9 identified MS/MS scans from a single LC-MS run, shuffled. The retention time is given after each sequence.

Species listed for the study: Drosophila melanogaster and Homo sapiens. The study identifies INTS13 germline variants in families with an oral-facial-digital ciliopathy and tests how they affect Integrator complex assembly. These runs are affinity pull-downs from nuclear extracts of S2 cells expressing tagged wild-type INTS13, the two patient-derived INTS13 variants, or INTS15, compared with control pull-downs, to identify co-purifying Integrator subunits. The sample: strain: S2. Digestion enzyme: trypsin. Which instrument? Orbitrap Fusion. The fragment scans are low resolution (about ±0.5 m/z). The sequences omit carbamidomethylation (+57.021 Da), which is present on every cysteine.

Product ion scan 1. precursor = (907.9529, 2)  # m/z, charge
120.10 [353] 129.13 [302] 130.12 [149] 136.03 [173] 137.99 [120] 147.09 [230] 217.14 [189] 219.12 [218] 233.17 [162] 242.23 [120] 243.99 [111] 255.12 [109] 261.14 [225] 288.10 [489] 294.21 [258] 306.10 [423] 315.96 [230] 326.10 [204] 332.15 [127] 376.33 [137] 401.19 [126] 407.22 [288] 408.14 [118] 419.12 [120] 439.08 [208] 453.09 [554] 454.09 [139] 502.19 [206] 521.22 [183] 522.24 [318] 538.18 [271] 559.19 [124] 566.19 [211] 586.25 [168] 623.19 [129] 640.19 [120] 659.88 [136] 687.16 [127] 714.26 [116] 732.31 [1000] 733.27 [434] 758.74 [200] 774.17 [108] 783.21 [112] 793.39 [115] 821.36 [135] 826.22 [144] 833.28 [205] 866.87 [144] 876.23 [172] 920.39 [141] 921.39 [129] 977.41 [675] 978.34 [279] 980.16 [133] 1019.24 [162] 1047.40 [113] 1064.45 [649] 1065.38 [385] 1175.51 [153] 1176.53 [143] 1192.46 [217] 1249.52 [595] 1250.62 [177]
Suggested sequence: FSAM[Oxidation]LGQSGSTPLDLFK (high, 99%)
Peak labels:
- y1-H2O, 129.13
- y1, 147.09
- b3-H2O, 288.10
- y2, 294.21
- b3, 306.10
- y3, 407.22
- b4, 453.09
- b4 isotope, 454.09
- y4, 522.24
- a5, 538.18
- b5, 566.19
- b6, 623.19
- y6, 732.31
- y6 isotope, 733.27
- b8-NH3, 821.36
- y7, 833.28
- y8, 920.39
- y9, 977.41
- y9 isotope, 978.34
- y10, 1064.45
- y10 isotope, 1065.38
- y11-NH3, 1175.51
- y11-NH3 isotope, 1176.53
- y11, 1192.46
- y12, 1249.52
- y12 isotope, 1250.62
Recorded at 30.7 min

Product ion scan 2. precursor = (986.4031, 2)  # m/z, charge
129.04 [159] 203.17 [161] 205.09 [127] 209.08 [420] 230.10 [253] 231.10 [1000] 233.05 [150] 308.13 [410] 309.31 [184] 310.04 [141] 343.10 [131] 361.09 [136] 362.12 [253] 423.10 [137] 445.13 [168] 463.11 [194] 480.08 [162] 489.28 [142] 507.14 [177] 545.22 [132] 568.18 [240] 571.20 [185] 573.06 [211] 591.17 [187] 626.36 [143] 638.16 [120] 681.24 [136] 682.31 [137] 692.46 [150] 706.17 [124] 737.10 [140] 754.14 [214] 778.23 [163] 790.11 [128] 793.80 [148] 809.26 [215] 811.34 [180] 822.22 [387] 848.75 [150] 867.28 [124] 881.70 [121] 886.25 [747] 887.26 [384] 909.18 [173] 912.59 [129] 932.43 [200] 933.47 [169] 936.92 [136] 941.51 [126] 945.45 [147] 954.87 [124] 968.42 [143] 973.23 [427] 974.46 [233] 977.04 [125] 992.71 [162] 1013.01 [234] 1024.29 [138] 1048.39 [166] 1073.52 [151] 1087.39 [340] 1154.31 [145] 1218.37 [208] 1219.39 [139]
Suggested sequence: TEMTQYMNSPSMNM[Oxidation]YK (fairly high, 85%); alternatively TEMTQYMNSPSM[Oxidation]NMYK (very low, 10%)
Peak labels under the best match:
- y1-H2O, 129.04
- a2, 203.17
- b2, 231.10
- y2, 310.04
- b3, 362.12
- b4-H2O, 445.13
- b4, 463.11
- y4, 571.20
- b5-H2O, 573.06
- b5, 591.17
- b6-NH3, 737.10
- b6, 754.14
- b7-H2O, 867.28
- y7, 886.25
- y7 isotope, 887.26
- y8, 973.23
- y9, 1087.39
- y10, 1218.37
- y10 isotope, 1219.39
Recorded at 20.9 min

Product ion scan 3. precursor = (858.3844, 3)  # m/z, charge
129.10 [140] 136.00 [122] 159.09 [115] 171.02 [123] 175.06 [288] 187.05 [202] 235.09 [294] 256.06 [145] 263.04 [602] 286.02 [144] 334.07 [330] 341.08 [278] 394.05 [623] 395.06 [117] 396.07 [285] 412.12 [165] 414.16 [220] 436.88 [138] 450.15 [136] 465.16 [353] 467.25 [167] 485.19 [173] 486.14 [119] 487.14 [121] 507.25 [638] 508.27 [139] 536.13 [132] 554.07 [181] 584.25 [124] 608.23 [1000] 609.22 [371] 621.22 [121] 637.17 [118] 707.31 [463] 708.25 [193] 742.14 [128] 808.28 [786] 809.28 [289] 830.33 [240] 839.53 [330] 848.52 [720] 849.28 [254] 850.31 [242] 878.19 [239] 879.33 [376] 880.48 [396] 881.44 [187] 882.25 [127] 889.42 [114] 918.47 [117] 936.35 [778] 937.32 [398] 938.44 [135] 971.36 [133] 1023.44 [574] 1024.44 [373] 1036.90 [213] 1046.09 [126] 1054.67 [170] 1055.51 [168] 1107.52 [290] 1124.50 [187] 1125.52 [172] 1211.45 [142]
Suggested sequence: MMMAPASSAPGADGSSTSGATVTGFQR (high, 99%)
Peak labels:
- y1, 175.06
- a2, 235.09
- b2, 263.04
- b3, 394.05
- b3 isotope, 395.06
- y3, 450.15
- b4, 465.16
- y4, 507.25
- y4 isotope, 508.27
- y5, 608.23
- y5 isotope, 609.22
- y6, 707.31
- y6 isotope, 708.25
- y7, 808.28
- y7 isotope, 809.28
- y18 2+, 848.52
- b9, 878.19
- y8, 879.33
- y20-H2O 2+ or y9-H2O, 918.47
- y9, 936.35
- y9 isotope, 937.32
- y21 2+, 971.36
- y10, 1023.44
- y10 isotope, 1024.44
- y23-H2O 2+, 1046.09
- y11-NH3, 1107.52
- y11, 1124.50
- y12, 1211.45
Recorded at 22.9 min

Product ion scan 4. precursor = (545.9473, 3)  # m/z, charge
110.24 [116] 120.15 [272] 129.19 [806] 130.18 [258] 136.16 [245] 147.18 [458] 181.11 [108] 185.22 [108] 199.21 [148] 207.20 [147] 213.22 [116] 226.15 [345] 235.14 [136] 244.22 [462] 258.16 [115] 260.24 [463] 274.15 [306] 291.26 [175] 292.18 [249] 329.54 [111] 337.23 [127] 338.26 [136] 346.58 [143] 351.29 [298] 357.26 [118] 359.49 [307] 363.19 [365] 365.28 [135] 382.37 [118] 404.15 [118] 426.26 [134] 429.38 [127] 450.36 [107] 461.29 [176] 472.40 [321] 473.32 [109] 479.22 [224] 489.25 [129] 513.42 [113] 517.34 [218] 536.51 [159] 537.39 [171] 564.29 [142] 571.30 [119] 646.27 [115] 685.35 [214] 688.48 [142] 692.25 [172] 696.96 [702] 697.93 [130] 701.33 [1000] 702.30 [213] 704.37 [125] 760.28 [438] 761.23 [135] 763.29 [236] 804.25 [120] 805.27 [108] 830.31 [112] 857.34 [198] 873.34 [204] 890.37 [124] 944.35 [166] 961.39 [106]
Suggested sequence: AQHLNQALNECLPK (high, 99%)
Peak labels:
- immonium H, 110.24
- y1-H2O, 129.19
- y1, 147.18
- y2, 244.22
- b3, 337.23
- y3, 357.26
- b7 2+, 382.37
- b4, 450.36
- y4, 517.34
- b5, 564.29
- y5, 646.27
- b6, 692.25
- b12 2+, 696.96
- y6, 760.28
- y6 isotope, 761.23
- b7, 763.29
- y7, 873.34
- y8, 944.35
Recorded at 16.0 min

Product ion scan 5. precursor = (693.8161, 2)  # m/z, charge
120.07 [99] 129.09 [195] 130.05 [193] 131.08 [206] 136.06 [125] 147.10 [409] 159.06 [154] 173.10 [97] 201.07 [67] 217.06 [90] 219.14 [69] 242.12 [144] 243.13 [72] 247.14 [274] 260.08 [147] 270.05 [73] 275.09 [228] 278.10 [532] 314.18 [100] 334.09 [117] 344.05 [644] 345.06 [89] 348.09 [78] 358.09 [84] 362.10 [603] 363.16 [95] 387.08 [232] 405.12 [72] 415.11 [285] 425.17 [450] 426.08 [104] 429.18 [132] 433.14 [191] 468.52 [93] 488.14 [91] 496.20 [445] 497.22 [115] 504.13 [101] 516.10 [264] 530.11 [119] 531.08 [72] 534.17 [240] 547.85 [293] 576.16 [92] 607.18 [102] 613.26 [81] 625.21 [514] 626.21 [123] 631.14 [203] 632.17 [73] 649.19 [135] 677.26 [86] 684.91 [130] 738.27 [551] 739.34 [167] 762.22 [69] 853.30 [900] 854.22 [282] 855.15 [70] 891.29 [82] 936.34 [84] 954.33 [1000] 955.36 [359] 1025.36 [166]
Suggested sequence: [Gln->pyro-Glu]-QYSATDLEAFMK (high, 99%)
Peak labels:
- immonium F, 120.07
- y1-H2O, 129.09
- immonium Y, 136.06
- y1, 147.10
- a2, 247.14
- y2-H2O, 260.08
- b2, 275.09
- y2, 278.10
- a3, 334.09
- b3-H2O, 344.05
- b3, 362.10
- b3 isotope, 363.16
- a4, 405.12
- b4-H2O, 415.11
- y3, 425.17
- y3 isotope, 426.08
- b4, 433.14
- y4, 496.20
- y4 isotope, 497.22
- b5-H2O, 516.10
- b5, 534.17
- y5, 625.21
- y5 isotope, 626.21
- b6-H2O, 631.14
- b6, 649.19
- p-H2O 2+, 684.91
- y6, 738.27
- y6 isotope, 739.34
- b7, 762.22
- y7, 853.30
- y7 isotope, 854.22
- b8, 891.29
- y8, 954.33
- y8 isotope, 955.36
- y9, 1025.36
Recorded at 33.6 min

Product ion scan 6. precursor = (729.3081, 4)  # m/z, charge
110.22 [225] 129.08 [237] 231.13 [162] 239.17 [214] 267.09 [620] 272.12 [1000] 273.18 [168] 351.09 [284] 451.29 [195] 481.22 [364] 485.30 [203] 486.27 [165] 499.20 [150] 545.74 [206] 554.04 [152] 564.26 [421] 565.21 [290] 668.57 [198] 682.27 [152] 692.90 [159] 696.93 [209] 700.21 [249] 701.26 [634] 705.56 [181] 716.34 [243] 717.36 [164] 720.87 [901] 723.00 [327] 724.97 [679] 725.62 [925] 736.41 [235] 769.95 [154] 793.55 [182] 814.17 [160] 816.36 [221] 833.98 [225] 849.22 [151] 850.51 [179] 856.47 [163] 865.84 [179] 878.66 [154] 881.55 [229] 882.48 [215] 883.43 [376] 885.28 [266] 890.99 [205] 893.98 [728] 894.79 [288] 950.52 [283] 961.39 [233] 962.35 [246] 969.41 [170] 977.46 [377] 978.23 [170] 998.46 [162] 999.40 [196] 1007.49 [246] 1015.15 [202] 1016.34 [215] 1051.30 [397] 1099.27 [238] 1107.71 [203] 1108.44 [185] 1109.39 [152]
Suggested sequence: HEMSSQNSNLSNNHDEEPYHYEPR (high, 99%)
Peak labels:
- a2, 239.17
- b2, 267.09
- y2, 272.12
- y5 2+ or b6 2+, 351.09
- b8 2+, 451.29
- y7 2+, 481.22
- y8 2+, 545.74
- y4, 564.26
- b6-H2O, 682.27
- b6, 700.21
- y5, 701.26
- p-H2O 4+, 724.97
- y11 2+, 736.41
- y12 2+, 793.55
- b7, 814.17
- y13 2+, 850.51
- y22 3+, 883.43
- y14 2+, 893.98
- y15 2+, 950.52
- y7, 961.39
- b17 2+, 977.46
- y16 2+, 1007.49
- y17 2+, 1051.30
- y18 2+, 1108.44
Recorded at 12.7 min

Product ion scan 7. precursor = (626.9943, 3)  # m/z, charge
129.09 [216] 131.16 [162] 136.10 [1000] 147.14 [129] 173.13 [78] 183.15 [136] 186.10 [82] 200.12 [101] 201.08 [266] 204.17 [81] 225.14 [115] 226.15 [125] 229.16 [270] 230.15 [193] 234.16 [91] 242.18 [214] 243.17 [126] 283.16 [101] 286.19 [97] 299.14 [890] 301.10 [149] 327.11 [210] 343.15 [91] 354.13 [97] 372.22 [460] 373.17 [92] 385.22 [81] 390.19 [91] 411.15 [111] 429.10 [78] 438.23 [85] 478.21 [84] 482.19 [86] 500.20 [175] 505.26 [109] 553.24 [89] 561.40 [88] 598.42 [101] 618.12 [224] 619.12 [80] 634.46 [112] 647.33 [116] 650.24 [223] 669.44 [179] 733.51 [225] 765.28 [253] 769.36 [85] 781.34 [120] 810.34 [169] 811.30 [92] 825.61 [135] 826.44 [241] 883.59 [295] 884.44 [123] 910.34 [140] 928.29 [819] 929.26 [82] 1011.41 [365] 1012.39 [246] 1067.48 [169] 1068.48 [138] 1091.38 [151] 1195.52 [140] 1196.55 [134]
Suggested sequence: IDGGAGAAAGAGSLYFKPQK (high, 99%)
Peak labels:
- immonium Y, 136.10
- y1, 147.14
- a2, 201.08
- b2, 229.16
- b3, 286.19
- b4, 343.15
- y3-H2O, 354.13
- y3, 372.22
- y3 isotope, 373.17
- y4-H2O, 482.19
- y4, 500.20
- y11 2+, 598.42
- y5, 647.33
- y13 2+, 669.44
- y15 2+, 733.51
- y16 2+, 769.36
- y6, 810.34
- y6 isotope, 811.30
- y19 2+, 883.59
- y9, 1067.48
- y9 isotope, 1068.48
- y11, 1195.52
- y11 isotope, 1196.55
Recorded at 19.0 min

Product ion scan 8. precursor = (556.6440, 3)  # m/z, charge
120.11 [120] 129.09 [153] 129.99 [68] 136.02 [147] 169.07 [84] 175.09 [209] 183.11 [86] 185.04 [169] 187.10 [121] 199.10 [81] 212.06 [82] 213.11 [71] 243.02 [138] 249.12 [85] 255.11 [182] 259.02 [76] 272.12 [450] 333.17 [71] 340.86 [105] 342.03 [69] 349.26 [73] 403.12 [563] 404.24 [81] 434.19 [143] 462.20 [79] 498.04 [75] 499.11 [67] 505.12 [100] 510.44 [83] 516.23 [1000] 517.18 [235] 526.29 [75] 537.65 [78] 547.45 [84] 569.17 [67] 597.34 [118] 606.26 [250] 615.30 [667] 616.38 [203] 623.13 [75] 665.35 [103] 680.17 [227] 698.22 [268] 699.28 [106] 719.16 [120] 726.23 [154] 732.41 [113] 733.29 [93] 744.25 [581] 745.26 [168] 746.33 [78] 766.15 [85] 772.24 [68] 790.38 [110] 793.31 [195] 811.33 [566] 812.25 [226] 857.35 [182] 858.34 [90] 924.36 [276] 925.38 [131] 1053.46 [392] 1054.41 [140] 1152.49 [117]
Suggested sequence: KGTFYTLLEVLMPR (high, 99%)
Peak labels:
- immonium F, 120.11
- immonium Y, 136.02
- b2-NH3, 169.07
- y1, 175.09
- y2, 272.12
- y3, 403.12
- y3 isotope, 404.24
- b4, 434.19
- y4, 516.23
- y4 isotope, 517.18
- a5, 569.17
- b5 or y5-H2O, 597.34
- y5, 615.30
- y5 isotope, 616.38
- b6-H2O, 680.17
- b6, 698.22
- b6 isotope, 699.28
- y6, 744.25
- y6 isotope, 745.26
- b7-H2O, 793.31
- b7, 811.33
- b7 isotope, 812.25
- y7, 857.35
- y7 isotope, 858.34
- b8, 924.36
- b8 isotope, 925.38
- b9, 1053.46
- b9 isotope, 1054.41
- b10, 1152.49
Recorded at 35.1 min

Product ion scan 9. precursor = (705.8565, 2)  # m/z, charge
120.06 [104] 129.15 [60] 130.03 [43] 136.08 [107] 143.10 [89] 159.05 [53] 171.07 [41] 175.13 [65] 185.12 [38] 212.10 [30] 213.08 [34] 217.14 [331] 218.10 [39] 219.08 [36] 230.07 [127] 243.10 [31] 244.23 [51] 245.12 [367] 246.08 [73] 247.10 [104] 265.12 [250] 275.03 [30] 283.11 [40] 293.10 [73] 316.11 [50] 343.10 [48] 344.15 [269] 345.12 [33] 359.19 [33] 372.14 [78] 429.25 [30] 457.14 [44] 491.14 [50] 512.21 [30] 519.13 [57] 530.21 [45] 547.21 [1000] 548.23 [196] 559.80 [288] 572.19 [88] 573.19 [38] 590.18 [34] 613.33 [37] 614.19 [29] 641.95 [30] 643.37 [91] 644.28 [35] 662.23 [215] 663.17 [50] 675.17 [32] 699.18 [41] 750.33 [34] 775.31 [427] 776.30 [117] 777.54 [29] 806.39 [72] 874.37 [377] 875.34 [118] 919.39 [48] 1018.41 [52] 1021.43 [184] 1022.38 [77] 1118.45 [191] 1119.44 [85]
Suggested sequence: EYPFVLDPFQR (high, 99%)
Peak labels:
- immonium F, 120.06
- immonium Y, 136.08
- y1, 175.13
- a2, 265.12
- b2-H2O, 275.03
- b2, 293.10
- b3-H2O, 372.14
- b4-H2O, 519.13
- y4-NH3, 530.21
- y4, 547.21
- y4 isotope, 548.23
- y9 2+, 559.80
- y5, 662.23
- y5 isotope, 663.17
- y6, 775.31
- y6 isotope, 776.30
- y7, 874.37
- y7 isotope, 875.34
- y8, 1021.43
- y8 isotope, 1022.38
- y9, 1118.45
- y9 isotope, 1119.44
Recorded at 32.8 min